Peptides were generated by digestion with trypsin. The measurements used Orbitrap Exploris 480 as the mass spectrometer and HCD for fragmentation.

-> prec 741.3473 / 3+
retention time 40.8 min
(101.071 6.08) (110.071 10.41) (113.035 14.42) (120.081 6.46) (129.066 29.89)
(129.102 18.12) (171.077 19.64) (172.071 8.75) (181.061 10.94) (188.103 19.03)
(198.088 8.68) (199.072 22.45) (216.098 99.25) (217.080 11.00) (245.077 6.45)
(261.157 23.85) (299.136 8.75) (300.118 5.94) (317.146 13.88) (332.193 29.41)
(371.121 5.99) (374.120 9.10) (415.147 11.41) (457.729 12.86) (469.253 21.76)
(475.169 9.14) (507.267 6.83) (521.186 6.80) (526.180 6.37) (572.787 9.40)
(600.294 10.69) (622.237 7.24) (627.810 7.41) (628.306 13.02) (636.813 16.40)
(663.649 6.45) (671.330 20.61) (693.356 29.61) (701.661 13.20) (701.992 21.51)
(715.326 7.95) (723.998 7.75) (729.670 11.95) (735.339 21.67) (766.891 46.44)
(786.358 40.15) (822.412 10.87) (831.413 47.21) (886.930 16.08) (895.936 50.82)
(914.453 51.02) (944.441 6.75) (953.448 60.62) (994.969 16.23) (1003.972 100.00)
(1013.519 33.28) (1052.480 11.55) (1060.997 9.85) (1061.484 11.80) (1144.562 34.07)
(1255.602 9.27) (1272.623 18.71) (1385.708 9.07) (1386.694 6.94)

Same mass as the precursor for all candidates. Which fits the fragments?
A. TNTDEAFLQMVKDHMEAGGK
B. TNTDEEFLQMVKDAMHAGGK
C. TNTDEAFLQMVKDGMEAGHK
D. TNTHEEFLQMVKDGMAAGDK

TNTDEEFLQMVKDAMHAGGK, option B. The number of matched b and y ions is 9 for A, 24 for B, 7 for C and 5 for D.

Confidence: 0.99
Peak identities: Imm-Q 101.071, Imm-H 110.071, Imm-F 120.081, internal-AG 129.066, y1-H2O 129.102, a2 188.103, b2-H2O 198.088, b2-NH3 199.072, b2 216.098, internal-DE 245.077, y3 261.157, b3-H2O 299.136, b3-NH3 300.118, b3 317.146, y4 332.193, internal-DEE 374.120, b4-NH3 415.147, y9++ 457.729, y5 469.253, internal-TDEE 475.169, y10++ 507.267, internal-DEEF 521.186, y11++ 572.787, y6 600.294, y12-H2O++ 627.810, y12-NH3++ 628.306, y12++ 636.813, y7 671.330, y13++ 693.356, precursor-H2O+++ 735.339, y14++ 766.891, y8 786.358, y15-H2O++ 822.412, y15++ 831.413, y16-H2O++ 886.930, y16++ 895.936, y9 914.453, y17-H2O++ 944.441, y17++ 953.448, y18-H2O++ 994.969, y18++ 1003.972, y10 1013.519, y19-NH3++ 1052.480, y19++ 1060.997, y11 1144.562, y12-NH3 1255.602, y12 1272.623, y13 1385.708